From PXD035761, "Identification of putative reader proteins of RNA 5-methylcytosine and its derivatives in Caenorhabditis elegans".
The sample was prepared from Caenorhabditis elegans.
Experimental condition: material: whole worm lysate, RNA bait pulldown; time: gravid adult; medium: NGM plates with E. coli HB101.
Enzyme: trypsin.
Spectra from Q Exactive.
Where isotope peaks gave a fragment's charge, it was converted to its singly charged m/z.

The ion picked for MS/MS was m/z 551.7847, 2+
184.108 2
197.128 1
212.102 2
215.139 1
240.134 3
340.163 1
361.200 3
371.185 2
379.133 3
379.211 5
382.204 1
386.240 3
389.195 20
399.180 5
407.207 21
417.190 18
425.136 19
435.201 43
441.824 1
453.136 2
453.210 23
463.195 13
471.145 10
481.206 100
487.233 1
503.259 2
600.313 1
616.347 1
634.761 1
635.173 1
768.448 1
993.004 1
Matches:
* [+26.0157]-ANQFLNQNK [0.40]
Peaks accounted for:
184.108 2 a2
197.128 1 none
212.102 2 b2
215.139 1 none
240.134 3 none
340.163 1 b3
361.200 3 none
371.185 2 none
379.133 3 none
379.211 5 none
382.204 1 y6++
386.240 3 none
389.195 20 none
399.180 5 none
407.207 21 none
417.190 18 none
425.136 19 none
435.201 43 none
441.824 1 none
453.136 2 none
453.210 23 none
463.195 13 none
471.145 10 none
481.206 100 none
487.233 1 b4
503.259 2 y4
600.313 1 b5
616.347 1 y5
634.761 1 none
635.173 1 none
768.448 1 none
993.004 1 none